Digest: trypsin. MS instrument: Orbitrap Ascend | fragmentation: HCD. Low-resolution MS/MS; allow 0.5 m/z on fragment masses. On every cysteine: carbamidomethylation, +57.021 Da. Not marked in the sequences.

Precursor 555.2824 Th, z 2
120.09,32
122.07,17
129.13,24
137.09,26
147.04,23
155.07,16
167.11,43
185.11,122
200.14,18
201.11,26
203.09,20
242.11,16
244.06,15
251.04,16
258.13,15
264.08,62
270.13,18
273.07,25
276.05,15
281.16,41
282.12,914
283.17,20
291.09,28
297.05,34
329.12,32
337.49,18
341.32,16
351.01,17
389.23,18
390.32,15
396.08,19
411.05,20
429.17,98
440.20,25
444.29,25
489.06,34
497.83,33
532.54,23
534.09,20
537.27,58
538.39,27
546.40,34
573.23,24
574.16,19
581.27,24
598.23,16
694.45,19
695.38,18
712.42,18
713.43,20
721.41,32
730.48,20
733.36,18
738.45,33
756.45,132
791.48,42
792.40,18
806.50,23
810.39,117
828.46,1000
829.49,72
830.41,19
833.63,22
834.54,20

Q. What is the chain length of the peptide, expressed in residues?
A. Length: 9 residues.

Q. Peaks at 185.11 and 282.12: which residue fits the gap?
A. gap=97.01; residue=proline (P); residue mass=97.05

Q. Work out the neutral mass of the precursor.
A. Neutral mass: 1108.550 Da; formula: (m/z − 1.00728) × 2.

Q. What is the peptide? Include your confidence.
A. R[Label:13C(6)15N(4)]FDGVQDPR[Label:13C(6)15N(4)]
ID confidence: 95%
Could also be: none

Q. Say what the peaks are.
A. Imm-F (120.09); y1-H2O (167.11); y1 (185.11); y2-H2O (264.08); y2 (282.12); b2-NH3 (297.05); b3 (429.17); precursor-H2O++ (546.40); b7-H2O (810.39); b7 (828.46); b7 iso1 (829.49)